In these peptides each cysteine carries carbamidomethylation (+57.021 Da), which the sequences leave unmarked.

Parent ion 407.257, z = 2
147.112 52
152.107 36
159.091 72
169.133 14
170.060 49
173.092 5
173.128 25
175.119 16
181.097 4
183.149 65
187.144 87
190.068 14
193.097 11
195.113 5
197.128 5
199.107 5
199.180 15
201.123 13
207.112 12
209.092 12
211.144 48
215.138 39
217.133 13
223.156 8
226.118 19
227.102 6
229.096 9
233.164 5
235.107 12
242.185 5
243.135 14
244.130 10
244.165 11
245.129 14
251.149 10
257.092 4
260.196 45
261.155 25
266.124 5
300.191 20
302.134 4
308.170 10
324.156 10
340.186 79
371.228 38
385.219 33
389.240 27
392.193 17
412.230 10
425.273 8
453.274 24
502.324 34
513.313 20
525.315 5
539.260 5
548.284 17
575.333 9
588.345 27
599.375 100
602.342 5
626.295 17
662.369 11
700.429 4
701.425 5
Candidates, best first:
1) LTPLELK, probability 65%
2) LTPLEIK, probability 30%
The sequence fits with Ile and with Leu.
Precursor neutral mass: 812.499 Da
Identified fragments (first sequence):
147.112 → y1
187.144 → a2
197.128 → b2-H2O
215.138 → b2
242.185 → y2-H2O
260.196 → y2
300.191 → y5++
340.186 → int(PLE)
371.228 → y3-H2O
389.240 → y3
425.273 → b4
502.324 → y4
599.375 → y5
700.429 → y6

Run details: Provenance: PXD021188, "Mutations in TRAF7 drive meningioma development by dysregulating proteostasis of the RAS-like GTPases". Sample origin: Homo sapiens. The sample: material: primary meningeal cells; extract: tryptic digest, total proteome. Proteins were cut into peptides with trypsin. Measured on Q Exactive HF.